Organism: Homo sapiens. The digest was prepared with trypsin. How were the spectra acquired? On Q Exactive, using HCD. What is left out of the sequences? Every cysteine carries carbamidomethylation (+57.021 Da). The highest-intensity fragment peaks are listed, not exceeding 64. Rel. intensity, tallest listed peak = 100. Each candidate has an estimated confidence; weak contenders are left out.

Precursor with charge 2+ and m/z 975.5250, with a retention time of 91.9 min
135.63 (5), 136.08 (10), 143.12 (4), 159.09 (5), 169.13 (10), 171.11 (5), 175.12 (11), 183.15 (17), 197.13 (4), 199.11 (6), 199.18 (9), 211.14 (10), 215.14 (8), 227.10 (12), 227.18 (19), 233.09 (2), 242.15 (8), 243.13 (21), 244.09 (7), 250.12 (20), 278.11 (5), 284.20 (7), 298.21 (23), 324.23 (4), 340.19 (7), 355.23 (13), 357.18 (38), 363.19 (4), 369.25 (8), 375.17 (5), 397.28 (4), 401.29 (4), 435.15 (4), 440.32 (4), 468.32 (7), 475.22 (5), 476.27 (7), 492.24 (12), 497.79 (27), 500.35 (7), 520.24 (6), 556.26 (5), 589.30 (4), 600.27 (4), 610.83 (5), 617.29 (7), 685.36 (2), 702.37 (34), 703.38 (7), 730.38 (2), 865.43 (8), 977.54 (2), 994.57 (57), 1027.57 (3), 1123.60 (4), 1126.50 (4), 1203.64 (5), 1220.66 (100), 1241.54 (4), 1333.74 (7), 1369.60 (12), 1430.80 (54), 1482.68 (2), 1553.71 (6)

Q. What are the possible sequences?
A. LENYPIPEPGPNEVLLR, high

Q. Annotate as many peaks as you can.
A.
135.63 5 ?
136.08 10 Y immonium
143.12 4 ?
159.09 5 ?
169.13 10 ?
171.11 5 ?
175.12 11 y_1
183.15 17 internal-PI-CO
197.13 4 ?
199.11 6 internal-PE-CO
199.18 9 internal-LL-CO
211.14 10 internal-PI
215.14 8 a_2
227.10 12 internal-PE
227.18 19 internal-LL
233.09 2 ?
242.15 8 ?
243.13 21 b_2
244.09 7 internal-EN
250.12 20 internal-NY-CO
278.11 5 internal-NY
284.20 7 ?
298.21 23 ?
324.23 4 ?
340.19 7 internal-IPE
355.23 13 ?
357.18 38 b_3
363.19 4 ?
369.25 8 ?
375.17 5 internal-NYP
397.28 4 ?
401.29 4 y_3
435.15 4 ?
440.32 4 ?
468.32 7 ?
475.22 5 ?
476.27 7 ?
492.24 12 a_4
497.79 27 y_9++
500.35 7 y_4
520.24 6 b_4
556.26 5 ?
589.30 4 a_5
600.27 4 b_5-NH3
610.83 5 y_11++
617.29 7 b_5
685.36 2 ?
702.37 34 ?
703.38 7 ?
730.38 2 b_6
865.43 8 ?
977.54 2 y_9-NH3
994.57 57 y_9
1027.57 3 ?
1123.60 4 ?
1126.50 4 ?
1203.64 5 y_11-NH3
1220.66 100 y_11
1241.54 4 ?
1333.74 7 y_12
1369.60 12 ?
1430.80 54 y_13
1482.68 2 ?
1553.71 6 ?

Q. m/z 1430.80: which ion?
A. The m/z 1430.80 peak is y_13, meaning the last 13 residues (PIPEPGPNEVLLR), charge 1+.

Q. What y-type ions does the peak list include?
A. y1, y3, y4, y9, y11, y12 and y13.

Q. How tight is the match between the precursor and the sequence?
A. Computed m/z 975.5202, giving +4.9 ppm error.